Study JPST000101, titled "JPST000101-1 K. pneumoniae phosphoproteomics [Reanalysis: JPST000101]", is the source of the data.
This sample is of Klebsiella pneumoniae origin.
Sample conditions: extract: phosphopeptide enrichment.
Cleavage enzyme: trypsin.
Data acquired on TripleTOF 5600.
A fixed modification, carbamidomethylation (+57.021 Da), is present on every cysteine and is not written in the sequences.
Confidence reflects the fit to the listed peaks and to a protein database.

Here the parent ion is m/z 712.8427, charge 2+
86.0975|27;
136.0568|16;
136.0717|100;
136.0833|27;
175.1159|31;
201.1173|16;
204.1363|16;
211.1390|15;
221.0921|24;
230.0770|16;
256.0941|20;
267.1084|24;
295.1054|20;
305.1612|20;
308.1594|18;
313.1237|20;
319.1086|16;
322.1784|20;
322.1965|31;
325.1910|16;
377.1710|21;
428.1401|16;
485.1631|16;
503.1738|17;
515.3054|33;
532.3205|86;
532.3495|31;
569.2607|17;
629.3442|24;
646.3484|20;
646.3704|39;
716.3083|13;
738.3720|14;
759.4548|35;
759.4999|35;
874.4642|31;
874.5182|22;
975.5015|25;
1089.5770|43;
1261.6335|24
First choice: YGDGGTDINPIFR
Assignment confidence: 99%
Modifications: none; Chemical formula: C63H93N17O21; Monoisotopic mass: 1423.6732 Da; Precursor error: -1.6 ppm; Bond coverage: 8 of 12; Observed mass: 1423.671 Da
Ion assignments:
L/I immonium	86.0975
y1	175.1159
b2	221.0921
internal GDG	230.0770
y2-17	305.1612
y4-17	515.3054
y4	532.3205
y5-17	629.3442
y5	646.3704
y6	759.4548
y7	874.4642
y10	1089.5770
y12	1261.6335